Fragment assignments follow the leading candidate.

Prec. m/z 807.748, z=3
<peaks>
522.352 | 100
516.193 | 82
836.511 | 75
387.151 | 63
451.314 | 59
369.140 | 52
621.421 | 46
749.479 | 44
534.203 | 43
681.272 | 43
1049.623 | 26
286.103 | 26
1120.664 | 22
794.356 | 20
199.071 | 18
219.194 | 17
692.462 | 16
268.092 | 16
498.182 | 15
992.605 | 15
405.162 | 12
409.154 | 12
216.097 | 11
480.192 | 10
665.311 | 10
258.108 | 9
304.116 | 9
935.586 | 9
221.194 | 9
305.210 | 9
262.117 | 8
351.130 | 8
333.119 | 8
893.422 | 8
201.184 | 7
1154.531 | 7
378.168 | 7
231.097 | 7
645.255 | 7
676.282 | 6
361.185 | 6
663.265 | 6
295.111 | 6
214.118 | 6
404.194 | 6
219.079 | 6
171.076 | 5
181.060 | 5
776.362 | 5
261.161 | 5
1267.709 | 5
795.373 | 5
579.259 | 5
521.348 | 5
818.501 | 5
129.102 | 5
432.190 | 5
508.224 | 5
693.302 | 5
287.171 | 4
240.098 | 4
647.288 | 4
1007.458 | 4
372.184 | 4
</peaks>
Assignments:
  199.07 b2-18
  214.12 int VN
  216.10 int SGA
  219.08 int M[Oxidation]A
  231.10 int TE
  261.16 int FL
  262.12 int NF
  286.10 b3-18
  295.11 int FM[Oxidation]
  304.12 b3
  305.21 cleaved tag
  333.12 int M[Oxidation]AGG
  361.19 int VNF
  378.17 int TEF
  387.15 b4-18
  405.16 b4
  409.15 int NFM[Oxidation]
  451.31 y1
  480.19 int NFM[Oxidation]A
  508.22 int VNFM[Oxidation]
  516.19 b5-18
  522.35 y2
  534.20 b5
  621.42 y3
  663.27 b6-18
  681.27 b6
  692.46 y4
  749.48 y5
  794.36 b7
  818.50 y6-18
  836.51 y6
  893.42 b8
  935.59 y7
  992.61 y8
  1007.46 b9
  1049.62 y9
  1120.66 y10
  1154.53 b10
  1267.71 y11
Peptide call: [Acetyl]-SSSTEFLVNFM[Oxidation]AGGVSGAVAK[iTRAQ8plex] - confident
Modified residues: acetylation on the N-terminus, oxidation on M11 and an iTRAQ 8-plex tag on K21 | Elemental formula: C99[13C]7H169N26[15N]O35S | Explained intensity: 79% | Bond coverage: 18 of 20 | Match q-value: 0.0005 | Protein match: ADP/ATP translocase (PTTT1_LOCUS19544, A0A8J9X2W8) | Location: 2-22 | Species: Phaeodactylum tricornutum | Observed mass: 2420.222 Da

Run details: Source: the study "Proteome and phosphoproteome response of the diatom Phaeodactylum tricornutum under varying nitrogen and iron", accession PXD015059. The sample analysed here came from Phaeodactylum tricornutum. Recorded for this sample: material: cells. Enzyme: trypsin. What were the spectra measured on? LTQ Orbitrap Velos.